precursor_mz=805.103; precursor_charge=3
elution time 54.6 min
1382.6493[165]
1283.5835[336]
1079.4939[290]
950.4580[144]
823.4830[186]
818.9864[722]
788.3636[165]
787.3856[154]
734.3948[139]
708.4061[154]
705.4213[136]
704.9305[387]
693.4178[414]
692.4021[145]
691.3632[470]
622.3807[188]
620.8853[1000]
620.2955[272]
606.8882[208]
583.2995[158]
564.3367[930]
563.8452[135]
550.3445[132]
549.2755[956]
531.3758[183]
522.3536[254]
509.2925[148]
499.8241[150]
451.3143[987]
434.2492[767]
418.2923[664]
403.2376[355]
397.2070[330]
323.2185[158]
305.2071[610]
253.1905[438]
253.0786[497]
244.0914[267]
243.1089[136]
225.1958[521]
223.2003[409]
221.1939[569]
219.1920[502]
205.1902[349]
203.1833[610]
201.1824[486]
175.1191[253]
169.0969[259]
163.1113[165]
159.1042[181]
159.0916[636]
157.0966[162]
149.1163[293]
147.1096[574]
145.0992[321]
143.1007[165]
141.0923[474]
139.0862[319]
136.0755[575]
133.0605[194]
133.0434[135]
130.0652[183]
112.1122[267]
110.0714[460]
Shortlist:
  (itraq8)-YDFGYEFGVILPGEAK(itraq8) (confidence 99%)
PTMs: an iTRAQ 8-plex tag on the N-terminus and an iTRAQ 8-plex tag on K16 | Molecular formula: C101[13C]14H169N23[15N]2O31 | Calculated monoisotopic mass: 2412.2827 Da | Share of listed intensity explained: 15% | Bonds covered: 9 of 15 | Species: Penaeus vannamei | Measured neutral mass: 2412.287 Da
Annotated peaks: y_1 451.3143; Y immonium 136.0755; y_5++ 403.2376; b_8 1283.5835; b_6 1079.4939; y_2 522.3536; b_9 1382.6493; b_2 583.2995; b_4 787.3856; b_5 950.4580

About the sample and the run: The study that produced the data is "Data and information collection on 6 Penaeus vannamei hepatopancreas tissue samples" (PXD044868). Sample: Penaeus vannamei. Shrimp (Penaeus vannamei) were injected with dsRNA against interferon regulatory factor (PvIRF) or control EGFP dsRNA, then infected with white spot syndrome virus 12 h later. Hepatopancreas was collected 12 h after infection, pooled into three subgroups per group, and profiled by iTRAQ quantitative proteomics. Conditions of this sample: material: hepatopancreas; treatment: white spot syndrome virus infection; time: 12 h post infection. Proteins were digested with trypsin. Spectra from Q Exactive HF.